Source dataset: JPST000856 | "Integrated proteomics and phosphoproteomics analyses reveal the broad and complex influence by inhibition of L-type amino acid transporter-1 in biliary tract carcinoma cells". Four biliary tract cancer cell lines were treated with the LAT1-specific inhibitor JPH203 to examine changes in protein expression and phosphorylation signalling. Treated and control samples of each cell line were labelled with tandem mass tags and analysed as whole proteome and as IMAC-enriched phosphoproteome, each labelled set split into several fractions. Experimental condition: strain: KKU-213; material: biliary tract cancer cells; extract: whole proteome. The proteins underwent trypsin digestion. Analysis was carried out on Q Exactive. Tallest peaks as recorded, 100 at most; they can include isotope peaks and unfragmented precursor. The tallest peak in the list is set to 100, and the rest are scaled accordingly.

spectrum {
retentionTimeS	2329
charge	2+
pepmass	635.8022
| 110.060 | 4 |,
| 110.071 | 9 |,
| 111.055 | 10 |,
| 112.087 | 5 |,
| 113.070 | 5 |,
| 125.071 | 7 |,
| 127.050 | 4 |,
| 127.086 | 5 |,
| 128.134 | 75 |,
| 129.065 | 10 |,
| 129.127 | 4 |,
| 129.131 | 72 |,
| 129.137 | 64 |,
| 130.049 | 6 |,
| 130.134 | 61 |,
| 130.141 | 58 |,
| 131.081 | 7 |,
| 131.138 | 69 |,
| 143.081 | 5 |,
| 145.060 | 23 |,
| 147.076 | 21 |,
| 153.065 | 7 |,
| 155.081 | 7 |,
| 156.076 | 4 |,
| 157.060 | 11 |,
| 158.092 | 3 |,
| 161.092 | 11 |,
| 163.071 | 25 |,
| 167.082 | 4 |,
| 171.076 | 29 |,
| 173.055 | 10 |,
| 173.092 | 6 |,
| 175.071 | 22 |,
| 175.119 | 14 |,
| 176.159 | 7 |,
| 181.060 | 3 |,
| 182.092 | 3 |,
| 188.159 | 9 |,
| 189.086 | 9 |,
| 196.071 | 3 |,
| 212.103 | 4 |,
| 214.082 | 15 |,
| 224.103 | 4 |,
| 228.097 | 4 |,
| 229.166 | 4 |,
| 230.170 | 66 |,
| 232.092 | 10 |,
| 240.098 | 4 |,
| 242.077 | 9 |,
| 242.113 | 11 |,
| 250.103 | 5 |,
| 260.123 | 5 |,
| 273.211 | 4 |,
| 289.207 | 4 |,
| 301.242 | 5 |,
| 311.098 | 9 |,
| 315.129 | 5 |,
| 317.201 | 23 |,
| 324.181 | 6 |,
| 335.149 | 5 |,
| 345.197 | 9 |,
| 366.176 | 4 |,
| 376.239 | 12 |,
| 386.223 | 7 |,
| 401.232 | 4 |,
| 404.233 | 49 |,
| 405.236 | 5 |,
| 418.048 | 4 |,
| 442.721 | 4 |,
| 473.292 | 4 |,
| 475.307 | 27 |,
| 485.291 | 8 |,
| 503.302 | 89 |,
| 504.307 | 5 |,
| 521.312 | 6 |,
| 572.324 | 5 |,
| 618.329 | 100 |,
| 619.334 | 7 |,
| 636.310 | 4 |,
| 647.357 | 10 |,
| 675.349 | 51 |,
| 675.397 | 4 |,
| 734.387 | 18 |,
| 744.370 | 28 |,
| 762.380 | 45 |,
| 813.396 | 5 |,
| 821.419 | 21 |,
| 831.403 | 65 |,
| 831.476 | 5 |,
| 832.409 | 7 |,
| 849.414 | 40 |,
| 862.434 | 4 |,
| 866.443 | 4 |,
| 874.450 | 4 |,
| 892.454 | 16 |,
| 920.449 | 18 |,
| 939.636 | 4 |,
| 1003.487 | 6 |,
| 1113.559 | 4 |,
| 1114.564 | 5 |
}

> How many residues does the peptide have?
Number of residues: 12.

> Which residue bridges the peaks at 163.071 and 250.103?
gap=87.032; residue=serine (S); residue mass=87.032

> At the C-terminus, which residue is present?
Glycine, written G.

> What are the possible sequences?
  [TMT6plex]-SSVN[Deamidated]GSSATSSG (prob. 99%)

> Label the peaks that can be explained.
128.134 reporter, 129.127 reporter, 129.131 reporter, 129.137 reporter, 130.134 reporter, 130.141 reporter, 131.138 reporter, 145.060 y2-H2O+, 147.076 internal SS-CO, 155.081 internal AT-H2O, 157.060 internal SS-H2O, 161.092 internal TS-CO, 163.071 y2+, 171.076 internal TS-H2O, 173.055 internal N[Deamidated]G, 173.092 internal AT, 175.071 internal SS, 189.086 internal TS, 230.170 intact tag, 232.092 y3-H2O+, 242.113 internal SAT-H2O, 250.103 y3+, 260.123 internal SAT, 289.207 a1+, 317.201 b1+, 376.239 a2+, 386.223 b2-H2O+, 404.233 b2+, 405.236 b2+ 13C, 475.307 a3+, 485.291 b3-H2O+, 503.302 b3+, 504.307 b3+ 13C, 618.329 b4+, 619.334 b4+ 13C, 647.357 a5+, 675.349 b5+, 734.387 a6+, 744.370 b6-H2O+, 762.380 b6+, 821.419 a7+, 831.403 b7-H2O+, 832.409 b7-H2O+ 13C, 849.414 b7+, 892.454 a8+, 920.449 b8+, 1003.487 b9-H2O+